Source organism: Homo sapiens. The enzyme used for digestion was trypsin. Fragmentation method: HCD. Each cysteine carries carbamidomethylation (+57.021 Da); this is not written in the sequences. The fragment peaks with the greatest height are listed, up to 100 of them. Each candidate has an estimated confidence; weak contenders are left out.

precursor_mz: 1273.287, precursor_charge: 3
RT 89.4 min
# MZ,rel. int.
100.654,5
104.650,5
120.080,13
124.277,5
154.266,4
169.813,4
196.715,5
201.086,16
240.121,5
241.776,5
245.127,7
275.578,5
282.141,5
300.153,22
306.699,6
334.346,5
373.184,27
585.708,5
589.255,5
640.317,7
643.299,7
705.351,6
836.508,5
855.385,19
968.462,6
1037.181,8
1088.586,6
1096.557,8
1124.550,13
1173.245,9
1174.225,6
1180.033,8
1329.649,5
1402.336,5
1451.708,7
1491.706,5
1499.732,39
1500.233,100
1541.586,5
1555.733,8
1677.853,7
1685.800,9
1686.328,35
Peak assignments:
- 120.080: imm(F)
- 201.086: b2
- 282.141: b3-H2O
- 300.153: b3
- 373.184: int VCI
- 643.299: y5
- 855.385: y7
- 968.462: y8
- 1096.557: y9
- 1329.649: y23^2
- 1499.732: y27^2
- 1500.233: y27^2 isotope
- 1555.733: y28-NH3^2
- 1686.328: y30^2
Ranked matches:
* EAVFPFQ[Deamidated]PGSVAEVCITFDQANLTVKLPDGYEFK 0.45
* EAVFPFQPGSVAEVCITFDQAN[Deamidated]LTVKLPDGYEFK 0.20
* EAVFPFQPGSVAEVCITFDQ[Deamidated]ANLTVKLPDGYEFK 0.10
* EAVFPFQPGSVAEVCITFDQANLTVKLPDGYEFK at M+1 0.10
Source protein: Galectin-1 (LGALS1, P09382)
Position in protein: 75-108
Species: Homo sapiens
Precursor neutral mass: 3816.839 Da